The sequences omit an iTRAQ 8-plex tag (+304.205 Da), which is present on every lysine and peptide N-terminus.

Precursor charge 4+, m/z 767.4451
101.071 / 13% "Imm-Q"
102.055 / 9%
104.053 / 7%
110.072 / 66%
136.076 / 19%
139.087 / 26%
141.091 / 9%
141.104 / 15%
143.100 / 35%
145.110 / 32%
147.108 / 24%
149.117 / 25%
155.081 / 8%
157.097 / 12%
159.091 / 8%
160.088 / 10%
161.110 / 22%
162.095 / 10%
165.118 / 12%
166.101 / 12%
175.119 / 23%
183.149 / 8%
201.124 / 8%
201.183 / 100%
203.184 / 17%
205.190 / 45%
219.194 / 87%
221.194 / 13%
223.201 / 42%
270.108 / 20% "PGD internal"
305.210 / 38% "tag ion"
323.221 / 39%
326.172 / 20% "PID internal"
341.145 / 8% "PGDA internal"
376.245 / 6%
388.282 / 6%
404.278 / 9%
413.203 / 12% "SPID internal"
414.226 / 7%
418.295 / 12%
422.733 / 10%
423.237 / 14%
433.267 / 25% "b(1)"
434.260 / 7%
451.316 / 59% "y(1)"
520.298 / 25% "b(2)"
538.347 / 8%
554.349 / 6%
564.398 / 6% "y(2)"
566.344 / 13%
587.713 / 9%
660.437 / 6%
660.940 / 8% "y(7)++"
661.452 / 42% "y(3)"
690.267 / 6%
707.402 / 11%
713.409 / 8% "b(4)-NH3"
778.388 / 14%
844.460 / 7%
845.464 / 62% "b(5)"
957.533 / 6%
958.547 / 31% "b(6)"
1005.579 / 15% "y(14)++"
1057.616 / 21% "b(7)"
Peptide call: QSPIDIVPGDASFDGGLKPLK [strong]
Chemical formula: C118[13C]21H228N33[15N]3O40
Calculated mass: 3065.7529 Da
Mass error: -0.5 ppm
Bond coverage: 9 of 20
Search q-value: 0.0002
Protein match: Carbonic anhydrase (A0A3Q1FGY0)
Order not shown by the fragments: P3-D5, P8-D14, G15-K18

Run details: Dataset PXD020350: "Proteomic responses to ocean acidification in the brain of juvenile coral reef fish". organism=Acanthochromis polyacanthus. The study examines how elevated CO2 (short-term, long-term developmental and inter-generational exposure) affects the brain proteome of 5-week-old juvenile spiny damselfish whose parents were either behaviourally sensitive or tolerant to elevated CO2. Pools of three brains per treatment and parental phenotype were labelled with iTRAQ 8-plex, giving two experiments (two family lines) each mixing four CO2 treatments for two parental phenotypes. Sample conditions: material: whole brain; time: juvenile, 5 weeks old; extract: protein, tryptic peptides, SCX fractionated; mixed channels: control and elevated CO2 (short-term, long-term, inter-generational) for sensitive and tolerant parental phenotypes. Proteins were digested with trypsin. The instrument was Q Exactive HF.